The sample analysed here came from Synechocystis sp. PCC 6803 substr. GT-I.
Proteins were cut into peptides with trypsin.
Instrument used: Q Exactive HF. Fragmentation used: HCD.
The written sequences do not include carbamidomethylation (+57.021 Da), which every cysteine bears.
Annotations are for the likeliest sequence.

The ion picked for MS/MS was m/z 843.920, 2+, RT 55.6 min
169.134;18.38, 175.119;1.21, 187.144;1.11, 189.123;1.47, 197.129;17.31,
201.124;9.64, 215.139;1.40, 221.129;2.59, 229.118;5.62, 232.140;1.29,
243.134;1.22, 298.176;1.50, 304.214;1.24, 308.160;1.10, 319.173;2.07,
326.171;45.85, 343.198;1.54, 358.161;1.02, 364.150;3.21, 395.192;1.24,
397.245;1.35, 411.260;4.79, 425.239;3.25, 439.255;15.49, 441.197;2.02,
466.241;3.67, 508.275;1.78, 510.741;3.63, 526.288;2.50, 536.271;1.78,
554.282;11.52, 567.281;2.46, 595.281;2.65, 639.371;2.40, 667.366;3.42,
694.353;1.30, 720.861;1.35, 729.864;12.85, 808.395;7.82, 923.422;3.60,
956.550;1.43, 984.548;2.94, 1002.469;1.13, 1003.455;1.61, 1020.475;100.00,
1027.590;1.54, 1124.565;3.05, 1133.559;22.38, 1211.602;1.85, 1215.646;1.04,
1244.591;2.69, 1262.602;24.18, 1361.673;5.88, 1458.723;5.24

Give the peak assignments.
y(1) (175.12), y(2) (232.14), y(3) (319.17), y(4) (466.24), y(5) (595.28), y(6) (694.35), y(7) (808.40), y(8) (923.42), y(9) (1020.48), y(9)++ (510.74), y(10) (1133.56), y(10)++ (567.28), y(11) (1262.60), y(12) (1361.67), y(13) (1458.72), y(13)++ (729.86), b(2) (229.12), b(3) (326.17), b(4) (425.24), b(5) (554.28), b(6) (667.37), y(9)-H2O (1002.47), y(9)-NH3 (1003.46), y(11)-H2O (1244.59), y(13)-H2O++ (720.86), b(3)-H2O (308.16), b(5)-H2O (536.27), a(2) (201.12), a(3) (298.18), a(4) (397.25), a(5) (526.29), a(6) (639.37), PV-CO internal (169.13), PV internal (197.13), EL-CO internal (215.14), EL internal (243.13), EFS internal (364.15), LPVE internal (439.26)

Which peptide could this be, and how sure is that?
1. DLPVELPDNVEFSGR, 99%